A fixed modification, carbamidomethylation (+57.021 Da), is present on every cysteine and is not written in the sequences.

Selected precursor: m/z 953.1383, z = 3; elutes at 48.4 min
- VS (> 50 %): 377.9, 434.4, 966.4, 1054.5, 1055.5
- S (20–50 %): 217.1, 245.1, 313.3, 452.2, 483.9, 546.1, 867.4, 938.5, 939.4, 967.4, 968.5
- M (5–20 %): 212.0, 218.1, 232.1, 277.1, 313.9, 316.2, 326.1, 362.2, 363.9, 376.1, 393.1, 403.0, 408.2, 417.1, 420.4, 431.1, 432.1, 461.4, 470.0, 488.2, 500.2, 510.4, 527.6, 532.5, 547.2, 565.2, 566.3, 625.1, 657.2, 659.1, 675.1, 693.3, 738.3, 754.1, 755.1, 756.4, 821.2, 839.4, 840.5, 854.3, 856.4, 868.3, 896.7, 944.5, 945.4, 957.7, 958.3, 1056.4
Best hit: RFIAHELVPFADDEYPTYQIGYGR, 99%
PTMs: none | Calculated mass: 2856.3871 Da | Matched intensity: 60% | Residues the ladder does not order: R1-I3, F10-D13, P16-T17, G21-Y22, G23-R24
Explained peaks: 377.9 b6^2, 1054.5 y9, 966.4 b8, 1055.5 y9+i, 434.4 b7^2, 938.5 a8, 967.4 b8+i, 483.9 b8^2, 452.2 y4, 867.4 b7, 313.3 b5^2, 565.2 y5, 821.2 b14^2, 756.4 b13^2, 856.4 y7, 839.4 a7 or y7-17, 488.2 b4, 417.1 b3, 532.5 b9^2, 693.3 y6, 868.3 b7+i, 232.1 y2, 566.3 y5+i

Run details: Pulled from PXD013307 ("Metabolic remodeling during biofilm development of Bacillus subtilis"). Sample species: Bacillus subtilis subsp. subtilis NCIB 3610 = ATCC 6051 = DSM 10. The sample was digested using trypsin. MS2 fragmentation method: HCD. MS2 resolution: low (0.5 m/z tolerance).